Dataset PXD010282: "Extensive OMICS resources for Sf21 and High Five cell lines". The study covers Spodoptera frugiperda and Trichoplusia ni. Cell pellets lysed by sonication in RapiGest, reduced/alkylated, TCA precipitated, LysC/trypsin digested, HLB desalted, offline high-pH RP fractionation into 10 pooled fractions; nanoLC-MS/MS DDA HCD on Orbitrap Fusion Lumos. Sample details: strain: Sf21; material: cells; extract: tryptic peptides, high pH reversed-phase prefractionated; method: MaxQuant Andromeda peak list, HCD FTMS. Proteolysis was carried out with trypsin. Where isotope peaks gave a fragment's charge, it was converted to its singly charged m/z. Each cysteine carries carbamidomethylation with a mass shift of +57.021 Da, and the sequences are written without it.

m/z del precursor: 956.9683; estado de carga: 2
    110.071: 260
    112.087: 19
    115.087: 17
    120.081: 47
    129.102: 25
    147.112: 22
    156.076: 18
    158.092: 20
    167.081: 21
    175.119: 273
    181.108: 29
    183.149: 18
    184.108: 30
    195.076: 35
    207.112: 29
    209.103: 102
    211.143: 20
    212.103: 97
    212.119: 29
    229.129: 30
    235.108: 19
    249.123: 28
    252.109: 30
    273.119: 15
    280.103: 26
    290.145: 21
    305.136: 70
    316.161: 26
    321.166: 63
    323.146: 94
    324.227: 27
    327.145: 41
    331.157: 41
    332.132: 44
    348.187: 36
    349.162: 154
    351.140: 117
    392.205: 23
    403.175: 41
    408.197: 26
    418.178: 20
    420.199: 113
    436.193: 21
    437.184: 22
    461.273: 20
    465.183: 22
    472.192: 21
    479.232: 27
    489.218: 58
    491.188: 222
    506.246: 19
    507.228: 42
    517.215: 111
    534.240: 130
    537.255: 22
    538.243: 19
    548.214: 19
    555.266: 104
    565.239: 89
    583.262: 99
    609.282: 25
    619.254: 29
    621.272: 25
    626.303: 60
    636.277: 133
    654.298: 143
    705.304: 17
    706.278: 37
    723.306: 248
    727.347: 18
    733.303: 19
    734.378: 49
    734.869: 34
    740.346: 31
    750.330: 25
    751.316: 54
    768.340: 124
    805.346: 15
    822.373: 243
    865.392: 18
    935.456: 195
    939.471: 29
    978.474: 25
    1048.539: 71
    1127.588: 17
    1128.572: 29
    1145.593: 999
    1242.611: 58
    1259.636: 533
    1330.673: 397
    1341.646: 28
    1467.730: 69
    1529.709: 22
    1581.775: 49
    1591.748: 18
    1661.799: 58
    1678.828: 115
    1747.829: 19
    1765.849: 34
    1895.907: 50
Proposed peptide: FSPNHANPIIVSAGW[+31.9898]DR (fairly confident, 90%)
Modifications: dioxidation on W15
Formula: C85H125N25O26
Bond coverage: 15 of 16
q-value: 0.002
From protein: Small ribosomal subunit protein RACK1 (LOC118272196, A0A2H1WAA4)
Position in protein: 156-172
Organism: Spodoptera frugiperda
Measured neutral mass: 1911.922 Da
Ions assigned:
1145.593: y10
1259.636: y11
1330.673: y12
175.119: y1
110.071: immonium H
723.306: y6
822.373: y7
491.188: y3-NH3
935.456: y8
349.162: internal PNH
654.298: b6
636.277: y5
534.240: internal PNHAN
768.340: b7
1678.828: y15
420.199: internal PNHA
555.266: a5
209.103: internal HA
583.262: b5
212.103: internal PN
323.146: internal NHA
565.239: y4
1048.539: y9
1467.730: y13
626.303: a6
1661.799: y15-NH3
1242.611: y11-NH3
751.316: b7-NH3
1581.775: y14
120.081: immonium F
706.278: y6-NH3
1765.849: y16
740.346: a7
252.109: internal NH
184.108: internal PN-CO
207.112: a2
181.108: internal HA-CO
1128.572: y10-NH3
324.227: internal PII
978.474: b9
750.330: b7-H2O
290.145: y2
436.193: internal SPNH
158.092: y1-NH3
211.143: internal PI
112.087: immonium R-NH3
548.214: y4-NH3
235.108: b2
865.392: b8
183.149: internal PI-CO
1127.588: y10-H2O
805.346: y7-NH3
273.119: y2-NH3